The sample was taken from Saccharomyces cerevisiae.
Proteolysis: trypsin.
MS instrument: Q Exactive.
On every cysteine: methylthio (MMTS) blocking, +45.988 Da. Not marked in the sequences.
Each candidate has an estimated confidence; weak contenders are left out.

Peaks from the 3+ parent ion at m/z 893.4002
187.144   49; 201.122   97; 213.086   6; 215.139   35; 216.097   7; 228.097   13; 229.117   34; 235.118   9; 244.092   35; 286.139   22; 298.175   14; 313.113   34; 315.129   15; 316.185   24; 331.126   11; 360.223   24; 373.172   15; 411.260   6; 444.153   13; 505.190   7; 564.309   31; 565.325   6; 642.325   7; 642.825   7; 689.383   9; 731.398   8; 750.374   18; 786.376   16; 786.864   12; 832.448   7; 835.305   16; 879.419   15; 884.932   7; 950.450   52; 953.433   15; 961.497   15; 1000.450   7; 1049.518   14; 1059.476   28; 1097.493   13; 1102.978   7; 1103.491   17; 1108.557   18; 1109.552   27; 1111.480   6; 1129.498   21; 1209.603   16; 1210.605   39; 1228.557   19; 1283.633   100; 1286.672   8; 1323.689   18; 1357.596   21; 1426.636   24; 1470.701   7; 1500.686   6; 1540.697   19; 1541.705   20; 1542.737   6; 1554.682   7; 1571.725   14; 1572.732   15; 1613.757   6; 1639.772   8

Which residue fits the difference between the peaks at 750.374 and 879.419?
The step is 129.045; glutamate (E) has residue mass 129.043 and matches it.

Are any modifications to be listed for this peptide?
No, nothing to report.

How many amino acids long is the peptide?
24 residues long.

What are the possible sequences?
DIGSTSPDYENSEPHVAEADFLER
Estimated probability: 0.99

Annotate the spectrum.
y11 = 1283.633, a2 = 201.122, y8 = 950.450, b2 = 229.117, int. ENS-H2O = 313.113, y4 = 564.309, y18^2 = 1059.476, b3 = 286.139, y6 = 750.374, y7 = 879.419, y16^2 = 953.433, b4 = 373.172, y9 = 1049.518, int. ENS = 331.126, y11^2 iso1 = 642.825, int. PDYE = 505.190, y11^2 = 642.325, y19^2 = 1102.978, y14 = 1613.757